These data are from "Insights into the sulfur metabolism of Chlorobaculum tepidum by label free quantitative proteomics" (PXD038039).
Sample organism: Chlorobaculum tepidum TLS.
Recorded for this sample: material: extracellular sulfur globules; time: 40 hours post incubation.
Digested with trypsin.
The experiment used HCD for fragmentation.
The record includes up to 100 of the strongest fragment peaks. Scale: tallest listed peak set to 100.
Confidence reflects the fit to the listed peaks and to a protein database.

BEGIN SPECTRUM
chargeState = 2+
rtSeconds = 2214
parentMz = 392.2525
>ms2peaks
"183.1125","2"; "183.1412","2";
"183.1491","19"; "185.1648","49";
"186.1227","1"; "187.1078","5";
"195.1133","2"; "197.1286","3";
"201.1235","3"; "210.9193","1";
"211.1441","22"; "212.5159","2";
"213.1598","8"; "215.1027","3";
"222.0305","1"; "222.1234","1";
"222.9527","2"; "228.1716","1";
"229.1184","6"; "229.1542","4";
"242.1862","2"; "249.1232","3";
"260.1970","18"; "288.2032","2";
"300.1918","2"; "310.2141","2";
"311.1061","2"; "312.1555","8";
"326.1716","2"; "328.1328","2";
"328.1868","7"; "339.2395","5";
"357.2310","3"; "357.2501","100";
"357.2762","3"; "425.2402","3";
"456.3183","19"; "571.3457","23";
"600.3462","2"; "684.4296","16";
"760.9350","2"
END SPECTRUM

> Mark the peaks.
260.1970: y2 +LK
357.2501: y3 +P
456.3183: y4 +V
571.3457: y5 +D
684.4296: y6 +L
213.1598: b2 +VL
328.1868: b3 +D
242.1862: y2-H2O
339.2395: y3-H2O
185.1648: a2
300.1918: a3
183.1491: int(PL-CO)
187.1078: int(DV-CO)
197.1286: int(VP)
201.1235: int(LD-CO)
211.1441: int(PL)
215.1027: int(DV)
229.1184: int(LD)
310.2141: int(VPL)
312.1555: int(DVP)
425.2402: int(LDVP)

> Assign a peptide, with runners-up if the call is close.
1) VLDVPLK [0.99]

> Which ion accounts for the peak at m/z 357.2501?
m/z: 357.2501 | Ion: y3 | Description: the last 3 residues (PLK), charge 1+

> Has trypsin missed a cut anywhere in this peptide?
No missed cleavages.

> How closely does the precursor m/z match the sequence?
theoretical_mz=392.2524; error=+0.3 ppm.

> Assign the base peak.
mz=357.2501; ion=y3; description=the last 3 residues (PLK), charge 1+